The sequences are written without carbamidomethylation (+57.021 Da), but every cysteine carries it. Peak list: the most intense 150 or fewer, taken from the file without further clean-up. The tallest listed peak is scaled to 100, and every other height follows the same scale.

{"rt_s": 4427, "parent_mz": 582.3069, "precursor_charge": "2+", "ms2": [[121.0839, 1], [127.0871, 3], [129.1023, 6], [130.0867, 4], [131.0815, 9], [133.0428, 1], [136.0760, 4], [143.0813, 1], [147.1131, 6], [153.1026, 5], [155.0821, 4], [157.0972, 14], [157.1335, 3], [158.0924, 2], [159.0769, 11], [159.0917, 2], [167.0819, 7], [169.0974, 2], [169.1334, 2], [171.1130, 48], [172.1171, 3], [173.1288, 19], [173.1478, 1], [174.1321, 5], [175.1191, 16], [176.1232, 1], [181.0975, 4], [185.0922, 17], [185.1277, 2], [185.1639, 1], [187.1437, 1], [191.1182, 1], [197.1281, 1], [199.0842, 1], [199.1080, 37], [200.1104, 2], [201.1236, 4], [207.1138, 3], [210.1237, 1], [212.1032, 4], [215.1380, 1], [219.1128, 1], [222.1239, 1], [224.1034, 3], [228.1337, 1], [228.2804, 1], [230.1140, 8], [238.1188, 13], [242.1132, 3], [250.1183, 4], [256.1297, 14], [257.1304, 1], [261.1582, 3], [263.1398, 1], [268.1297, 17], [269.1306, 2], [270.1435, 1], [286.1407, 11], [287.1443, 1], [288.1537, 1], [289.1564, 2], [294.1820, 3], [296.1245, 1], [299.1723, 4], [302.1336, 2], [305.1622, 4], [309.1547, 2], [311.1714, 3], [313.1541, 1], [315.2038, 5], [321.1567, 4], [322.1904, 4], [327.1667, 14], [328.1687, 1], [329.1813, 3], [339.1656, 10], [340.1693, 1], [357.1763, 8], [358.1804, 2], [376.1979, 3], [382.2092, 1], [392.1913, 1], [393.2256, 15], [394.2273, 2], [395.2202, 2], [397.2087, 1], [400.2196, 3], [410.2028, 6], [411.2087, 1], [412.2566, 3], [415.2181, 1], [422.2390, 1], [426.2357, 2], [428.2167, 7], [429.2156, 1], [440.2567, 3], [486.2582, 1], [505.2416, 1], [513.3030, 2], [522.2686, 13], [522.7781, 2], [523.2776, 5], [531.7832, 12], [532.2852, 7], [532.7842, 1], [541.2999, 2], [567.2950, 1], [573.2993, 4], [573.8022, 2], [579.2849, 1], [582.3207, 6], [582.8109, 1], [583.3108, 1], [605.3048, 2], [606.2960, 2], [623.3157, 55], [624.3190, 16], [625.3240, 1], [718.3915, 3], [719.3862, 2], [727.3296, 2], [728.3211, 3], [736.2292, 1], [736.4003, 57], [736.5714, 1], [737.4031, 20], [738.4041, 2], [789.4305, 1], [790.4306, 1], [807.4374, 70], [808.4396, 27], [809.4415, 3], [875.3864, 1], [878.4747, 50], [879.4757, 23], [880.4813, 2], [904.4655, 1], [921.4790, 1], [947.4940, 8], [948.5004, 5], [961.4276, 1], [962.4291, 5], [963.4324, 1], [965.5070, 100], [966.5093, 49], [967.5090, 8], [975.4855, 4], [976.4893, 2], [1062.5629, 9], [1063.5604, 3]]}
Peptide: TPSAALTEAFR
Probability: 99%
Modified residues: none
Molecular formula: C51H82N14O17
Mass error: +0.9 ppm
Bond coverage: 10 of 10
Protein match: BRO1 domain-containing protein (A0A8R1WH06)
Neutral mass: 1162.599 Da
Peaks accounted for:
965.51	y9
807.44	y7
736.40	y6
623.32	y5
878.47	y8
966.51	y9 M+1
171.11	a2
199.11	b2
808.44	y7 M+1
879.48	y8 M+1
737.40	y6 M+1
268.13	b3-H2O
185.09	internal PS
175.12	y1
624.32	y5 M+1
393.23	y3
256.13	internal PSA
157.10	internal PS-CO
327.17	internal PSAA
238.12	internal PSA-H2O
522.27	y4
531.78	y10++
159.08	internal SA
286.14	b3
339.17	b4-H2O
131.08	internal SA-CO
1062.56	y10
357.18	b4
230.11	internal SAA
947.49	y9-H2O
967.51	y9 M+2
167.08	internal PS-H2O
428.22	b5
532.29	y10++ M+1
410.20	b5-H2O
948.50	y9-H2O M+1
305.16	y2-NH3
212.10	internal SAA-H2O
322.19	y2
573.30	precursor-H2O++
181.10	b2-H2O
1063.56	y10 M+1
329.18	a4
376.20	y3-NH3
172.12	a2 M+1
157.13	internal AL-CO
809.44	y7 M+2
718.39	y6-H2O
400.22	a5
394.23	y3 M+1
269.13	b3-H2O M+1
573.80	precursor-H2O++ M+1
302.13	internal TEA
880.48	y8 M+2
158.09	y1-NH3
513.30	a6
200.11	b2 M+1
541.30	b6
185.13	internal AL
738.40	y6 M+2
395.22	y7-H2O++
522.78	y10-H2O++
605.30	y5-H2O
358.18	b4 M+1
505.24	y4-NH3
215.14	internal LT
328.17	internal PSAA M+1
197.13	internal LT-H2O
625.32	y5 M+2
415.22	internal ALTE
789.43	y7-H2O
532.78	y10++ M+2
411.21	b5-H2O M+1
340.17	b4-H2O M+1
143.08	internal AA
429.22	b5 M+1
790.43	y7-H2O M+1
257.13	internal PSA M+1
219.11	internal AF
287.14	b3 M+1
176.12	y1 M+1
187.14	internal LT-CO
191.12	internal AF-CO

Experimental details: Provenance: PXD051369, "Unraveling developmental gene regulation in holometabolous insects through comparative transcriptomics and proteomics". Sample: Bombyx mori. Experimental condition: material: whole animal; time: egg, freshly laid (white); stage: egg. The peptides come from proteins digested with trypsin. Fragmentation was carried out by HCD, with Orbitrap Exploris 480 as the instrument.